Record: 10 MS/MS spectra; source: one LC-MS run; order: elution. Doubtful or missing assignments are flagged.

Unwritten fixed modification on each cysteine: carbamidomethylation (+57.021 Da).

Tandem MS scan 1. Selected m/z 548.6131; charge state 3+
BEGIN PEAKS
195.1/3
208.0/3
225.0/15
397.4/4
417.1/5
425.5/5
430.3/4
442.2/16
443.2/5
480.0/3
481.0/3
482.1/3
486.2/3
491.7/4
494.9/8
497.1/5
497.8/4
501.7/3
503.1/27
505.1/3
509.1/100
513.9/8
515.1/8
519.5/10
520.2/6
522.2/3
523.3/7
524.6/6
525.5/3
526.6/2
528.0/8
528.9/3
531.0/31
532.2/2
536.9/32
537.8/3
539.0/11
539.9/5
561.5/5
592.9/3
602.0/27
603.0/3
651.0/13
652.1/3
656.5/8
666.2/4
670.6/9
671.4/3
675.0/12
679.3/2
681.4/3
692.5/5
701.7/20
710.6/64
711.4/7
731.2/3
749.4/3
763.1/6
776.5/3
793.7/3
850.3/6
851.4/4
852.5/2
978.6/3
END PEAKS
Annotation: {"y4": 442.2, "y6": 656.5, "y8": 850.3, "y11++": 561.5, "y13++": 675.0, "y14++": 710.6, "b2": 225.0, "b5": 523.3, "b7": 681.4, "b10++": 494.9, "b12++": 602.0, "b13++": 670.6, "b15++": 763.1, "b15+++": 509.1, "y14-H2O++ or y14-NH3++": 701.7, "y4 M+1": 443.2}
Suggested sequence: SHANIGTIGHVDHGKT 0.99
Formula: C69H110N24O23
Monoisotopic mass: 1642.8176 Da
Share of listed intensity explained: 52%
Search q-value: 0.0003
Taxon: Bacillus subtilis

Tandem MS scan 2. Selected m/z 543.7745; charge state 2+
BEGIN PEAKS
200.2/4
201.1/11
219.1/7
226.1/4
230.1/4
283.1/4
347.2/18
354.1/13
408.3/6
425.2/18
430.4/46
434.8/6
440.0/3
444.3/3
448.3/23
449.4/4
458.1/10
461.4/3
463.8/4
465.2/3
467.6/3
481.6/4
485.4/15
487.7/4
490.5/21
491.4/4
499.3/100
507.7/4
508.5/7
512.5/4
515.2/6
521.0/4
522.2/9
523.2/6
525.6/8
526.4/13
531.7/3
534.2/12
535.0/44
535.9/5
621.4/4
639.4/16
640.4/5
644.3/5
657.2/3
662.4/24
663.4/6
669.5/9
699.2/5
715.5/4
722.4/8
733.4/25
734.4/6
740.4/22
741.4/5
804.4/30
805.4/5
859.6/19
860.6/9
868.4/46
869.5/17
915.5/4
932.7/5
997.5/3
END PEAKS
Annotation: {"y2": 219.1, "y3": 347.2, "y4": 448.3, "y6": 662.4, "y7": 733.4, "y8": 804.4, "y10++": 515.2, "b3": 283.1, "b4": 354.1, "b5": 425.2, "b7": 639.4, "b8": 740.4, "b9": 868.4, "b10": 997.5, "b10++": 499.3, "y2-H2O": 201.1, "y6-H2O": 644.3, "y9-NH3": 915.5, "b6-H2O": 522.2, "b7-H2O": 621.4, "b8-H2O": 722.4, "p-H2O++": 535.0, "y4 M+1": 449.4, "b7 M+1": 640.4, "y6 M+1": 663.4, "y7 M+1": 734.4, "b8 M+1": 741.4, "y8 M+1": 805.4, "b9 M+1": 869.5}
Suggested sequence: GPQAAN[+0.9840]VTKEA 0.98
Formula: C45H75N13O18
Monoisotopic mass: 1085.5353 Da
Share of listed intensity explained: 65%
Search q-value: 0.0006
Taxon: Bacillus subtilis

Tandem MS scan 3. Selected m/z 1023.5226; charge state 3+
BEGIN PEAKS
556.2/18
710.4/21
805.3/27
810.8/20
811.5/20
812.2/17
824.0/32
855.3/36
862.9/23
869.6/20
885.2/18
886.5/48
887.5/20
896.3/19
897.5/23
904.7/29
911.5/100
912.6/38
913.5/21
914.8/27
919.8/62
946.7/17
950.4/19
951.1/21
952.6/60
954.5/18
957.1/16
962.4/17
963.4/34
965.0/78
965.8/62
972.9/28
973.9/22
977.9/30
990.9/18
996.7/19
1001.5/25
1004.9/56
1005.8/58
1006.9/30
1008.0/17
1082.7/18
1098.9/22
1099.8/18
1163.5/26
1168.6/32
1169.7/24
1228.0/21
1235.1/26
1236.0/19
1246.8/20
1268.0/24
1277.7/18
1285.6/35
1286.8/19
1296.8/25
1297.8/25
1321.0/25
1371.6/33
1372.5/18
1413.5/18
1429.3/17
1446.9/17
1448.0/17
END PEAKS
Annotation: {"y4": 556.2, "y7": 911.5, "y10": 1168.6, "y14++": 811.5, "y17++": 977.9, "y21++": 1163.5, "y22++": 1228.0, "y23++": 1285.6, "y25++": 1371.6, "y26+++": 952.6, "b14": 1446.9, "b18++": 950.4, "y24++ or b25-H2O++": 1321.0, "y7 M+1": 912.6, "y10 M+1": 1169.7}
Suggested sequence: LVLTADEEGKGYGLPVKQ[+0.9840]SGIPEEFSFR via the M+1 peak 0.90
Formula: C139H215N33O45
Monoisotopic mass: 3066.5550 Da
Share of listed intensity explained: 28%
Taxon: Bacillus subtilis

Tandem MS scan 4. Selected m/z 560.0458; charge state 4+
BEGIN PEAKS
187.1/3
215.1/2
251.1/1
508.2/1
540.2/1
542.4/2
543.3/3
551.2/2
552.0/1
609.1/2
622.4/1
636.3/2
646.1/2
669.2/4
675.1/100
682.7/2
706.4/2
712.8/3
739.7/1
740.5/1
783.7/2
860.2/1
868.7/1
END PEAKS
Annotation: {"y13++": 783.7, "y18+++": 675.1, "y19+++": 712.8, "b2": 215.1}
Suggested sequence: TLSAKGISDFN[+0.9840]SILKDIEER 0.50; else TLSAKGISDFNSILKDIEER via the M+1 peak 0.40
Taxon: Bacillus subtilis

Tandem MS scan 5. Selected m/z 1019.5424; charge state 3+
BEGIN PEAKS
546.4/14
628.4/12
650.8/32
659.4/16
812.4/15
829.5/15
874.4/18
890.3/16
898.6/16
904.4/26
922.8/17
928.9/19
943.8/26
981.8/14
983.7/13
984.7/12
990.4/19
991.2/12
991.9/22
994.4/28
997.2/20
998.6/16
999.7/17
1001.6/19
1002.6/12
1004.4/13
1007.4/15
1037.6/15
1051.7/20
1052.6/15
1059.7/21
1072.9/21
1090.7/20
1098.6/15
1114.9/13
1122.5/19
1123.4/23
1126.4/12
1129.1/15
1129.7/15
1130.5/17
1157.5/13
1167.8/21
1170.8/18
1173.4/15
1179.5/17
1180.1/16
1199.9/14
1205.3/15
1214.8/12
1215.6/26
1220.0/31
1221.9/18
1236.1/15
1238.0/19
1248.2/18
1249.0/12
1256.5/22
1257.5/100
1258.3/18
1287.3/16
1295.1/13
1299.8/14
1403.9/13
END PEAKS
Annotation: {"y5": 546.4, "y6": 659.4, "y8": 829.5, "y10": 1059.7, "y14": 1403.9, "y17++": 904.4, "y20++": 1037.6, "y22++": 1123.4, "b6": 628.4, "b8": 812.4, "b10": 983.7, "b20++": 999.7, "b24++": 1199.9, "b25++": 1256.5, "b26++ or y13-NH3": 1299.8}
Suggested sequence: TGEKVIAIGNPLGQQFSGTVTQ[+0.9840]GIISGLNR 0.80; else none of these 0.20

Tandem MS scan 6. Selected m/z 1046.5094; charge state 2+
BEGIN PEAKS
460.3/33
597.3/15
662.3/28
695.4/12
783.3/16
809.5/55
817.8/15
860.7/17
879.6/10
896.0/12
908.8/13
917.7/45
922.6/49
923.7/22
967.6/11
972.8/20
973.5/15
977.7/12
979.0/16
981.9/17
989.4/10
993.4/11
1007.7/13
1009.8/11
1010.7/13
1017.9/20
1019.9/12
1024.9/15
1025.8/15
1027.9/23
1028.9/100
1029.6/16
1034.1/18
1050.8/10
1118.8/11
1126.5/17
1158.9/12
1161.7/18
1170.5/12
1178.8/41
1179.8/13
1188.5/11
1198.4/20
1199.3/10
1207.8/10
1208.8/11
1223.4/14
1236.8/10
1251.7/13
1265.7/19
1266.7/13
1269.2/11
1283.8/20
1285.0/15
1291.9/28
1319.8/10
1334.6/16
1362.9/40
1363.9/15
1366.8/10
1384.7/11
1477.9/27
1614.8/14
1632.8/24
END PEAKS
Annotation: {"y4": 460.3, "y6": 662.3, "y7": 809.5, "y8": 922.6, "y9": 1050.8, "y10": 1178.8, "y11": 1291.9, "y12": 1362.9, "y13": 1477.9, "y15++": 860.7, "y16++": 917.7, "b10": 1170.5, "b11": 1283.8, "b14": 1632.8, "y10-NH3": 1161.7, "b5-H2O": 597.3, "b11-H2O": 1265.7, "b14-H2O": 1614.8, "y8 M+1": 923.7, "y10 M+1": 1179.8, "b11-H2O M+1": 1266.7, "b11 M+1": 1285.0, "y12 M+1": 1363.9}
Suggested sequence: EENNQDALQKLFSDIATR 0.99
Formula: C88H142N26O33
Monoisotopic mass: 2091.0233 Da
Share of listed intensity explained: 47%
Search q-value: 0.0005
Taxon: Bacillus subtilis

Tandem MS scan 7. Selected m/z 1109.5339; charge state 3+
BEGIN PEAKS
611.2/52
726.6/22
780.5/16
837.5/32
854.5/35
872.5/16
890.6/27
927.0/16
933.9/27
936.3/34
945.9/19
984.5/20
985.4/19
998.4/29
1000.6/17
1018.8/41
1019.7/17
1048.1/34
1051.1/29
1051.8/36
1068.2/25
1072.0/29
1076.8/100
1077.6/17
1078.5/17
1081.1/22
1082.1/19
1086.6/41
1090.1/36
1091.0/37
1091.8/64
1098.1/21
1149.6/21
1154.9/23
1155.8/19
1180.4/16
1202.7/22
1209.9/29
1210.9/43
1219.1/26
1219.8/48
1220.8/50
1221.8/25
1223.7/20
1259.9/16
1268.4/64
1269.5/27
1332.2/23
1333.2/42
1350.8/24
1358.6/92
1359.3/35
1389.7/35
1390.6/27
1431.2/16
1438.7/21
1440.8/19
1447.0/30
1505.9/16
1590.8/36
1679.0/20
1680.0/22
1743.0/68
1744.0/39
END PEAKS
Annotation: {"y4": 611.2, "y5": 726.6, "y6": 854.5, "y9": 1209.9, "y20++": 1219.1, "y24++": 1447.0, "b8": 890.6, "b9": 1018.8, "b11": 1202.7, "b27++": 1590.8, "y21-H2O++": 1259.9, "b9-H2O": 1000.6, "b9 M+1": 1019.7}
Suggested sequence: LASYLDKVQALEEANN[+0.9840]DLENKIQDWYDK 0.30; else LASYLDKVQALEEANNDLEN[+0.9840]KIQDWYDK 0.30; else LASYLDKVQALEEAN[+0.9840]NDLENKIQDWYDK 0.25; else LASYLDKVQALEEANNDLENKIQ[+0.9840]DWYDK 0.05
Taxon: Homo sapiens

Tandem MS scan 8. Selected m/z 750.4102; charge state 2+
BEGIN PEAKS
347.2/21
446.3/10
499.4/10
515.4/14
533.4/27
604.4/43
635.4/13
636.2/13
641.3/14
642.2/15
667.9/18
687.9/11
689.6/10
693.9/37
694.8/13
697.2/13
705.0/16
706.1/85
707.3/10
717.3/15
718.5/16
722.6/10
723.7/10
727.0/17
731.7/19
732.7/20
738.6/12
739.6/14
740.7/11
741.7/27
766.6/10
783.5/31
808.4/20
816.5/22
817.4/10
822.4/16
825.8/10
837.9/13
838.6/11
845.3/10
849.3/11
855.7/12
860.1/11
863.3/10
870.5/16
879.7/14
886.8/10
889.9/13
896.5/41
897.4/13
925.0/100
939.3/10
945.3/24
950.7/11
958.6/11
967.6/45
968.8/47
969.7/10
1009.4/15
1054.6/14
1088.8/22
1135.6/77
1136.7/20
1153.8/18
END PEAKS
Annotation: {"y3": 347.2, "y4": 446.3, "y5": 533.4, "y6": 604.4, "y10": 1088.8, "b7": 783.5, "b8": 896.5, "b9": 967.6, "b10": 1054.6, "b11": 1153.8, "b11-H2O": 1135.6, "b13++ or y13-H2O++": 706.1, "p-H2O++": 741.7, "b8 M+1": 897.4}
Suggested sequence: ALNIEEIIASVKEA 0.99
Formula: C66H114N16O23
Monoisotopic mass: 1498.8243 Da
Share of listed intensity explained: 37%
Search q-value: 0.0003
Taxon: Bacillus subtilis

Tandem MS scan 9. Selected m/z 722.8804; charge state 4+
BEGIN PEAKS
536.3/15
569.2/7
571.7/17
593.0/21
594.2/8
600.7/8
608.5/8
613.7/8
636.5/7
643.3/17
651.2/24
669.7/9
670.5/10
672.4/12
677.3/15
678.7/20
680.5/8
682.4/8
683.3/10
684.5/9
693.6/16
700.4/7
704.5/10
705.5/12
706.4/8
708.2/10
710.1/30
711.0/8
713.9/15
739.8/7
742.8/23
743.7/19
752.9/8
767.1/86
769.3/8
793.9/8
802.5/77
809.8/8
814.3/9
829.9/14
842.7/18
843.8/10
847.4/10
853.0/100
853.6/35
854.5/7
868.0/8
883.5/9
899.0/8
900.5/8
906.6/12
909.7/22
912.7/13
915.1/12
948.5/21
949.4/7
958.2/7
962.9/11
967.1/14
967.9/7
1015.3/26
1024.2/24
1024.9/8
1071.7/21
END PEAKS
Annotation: {"y12++": 636.5, "y13++": 693.6, "y14++": 767.1, "y15++": 802.5, "y16++": 853.0, "y17++": 909.7, "b8": 842.7, "b10": 1071.7, "b11++": 593.0, "b15++": 809.8}
Suggested sequence: KMLADLAVNDLTAFNQ[+0.9840]LADAAKAQLNK 0.50; else KMLADLAVNDLTAFN[+0.9840]QLADAAKAQLNK 0.40
Taxon: Bacillus subtilis

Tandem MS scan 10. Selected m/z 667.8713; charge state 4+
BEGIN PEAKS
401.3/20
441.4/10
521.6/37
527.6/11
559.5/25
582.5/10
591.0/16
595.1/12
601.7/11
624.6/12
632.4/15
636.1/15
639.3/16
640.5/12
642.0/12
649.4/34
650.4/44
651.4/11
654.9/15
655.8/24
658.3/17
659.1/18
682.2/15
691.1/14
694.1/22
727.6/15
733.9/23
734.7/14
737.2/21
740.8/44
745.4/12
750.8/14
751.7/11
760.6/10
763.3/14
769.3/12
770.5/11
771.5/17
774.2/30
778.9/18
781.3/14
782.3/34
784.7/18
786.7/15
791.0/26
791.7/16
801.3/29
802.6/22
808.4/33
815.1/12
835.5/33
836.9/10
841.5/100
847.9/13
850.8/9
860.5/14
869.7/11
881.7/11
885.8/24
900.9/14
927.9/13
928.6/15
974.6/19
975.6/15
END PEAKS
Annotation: {"y7": 745.4, "y8": 860.5, "y15++": 802.6, "b6": 639.3, "b8": 881.7, "b11++": 591.0, "b13++": 691.1, "b14++": 740.8, "b15++": 791.0, "b23+++": 808.4, "b24+++": 841.5}
Suggested sequence: VGKKLLEIPSDVTVTLN[+0.9840]DNNTVAVK 0.45; else VGKKLLEIPSDVTVTLNDNNTVAVK via the M+1 peak 0.40; else none of these 0.15
Taxon: Bacillus subtilis

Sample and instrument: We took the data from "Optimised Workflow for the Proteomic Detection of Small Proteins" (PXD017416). The material is from Bacillus subtilis subsp. subtilis str. 168. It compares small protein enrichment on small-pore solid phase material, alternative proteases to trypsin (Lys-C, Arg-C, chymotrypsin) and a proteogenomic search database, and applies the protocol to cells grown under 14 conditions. Sample conditions: strain: 168 trp+; material: cells (intracellular proteins); extract: Arg-C digest; method: LTQ Orbitrap Elite, CID. Proteolysis was carried out with trypsin. Fragmentation = CID. MS2 resolution: low (0.5 m/z tolerance).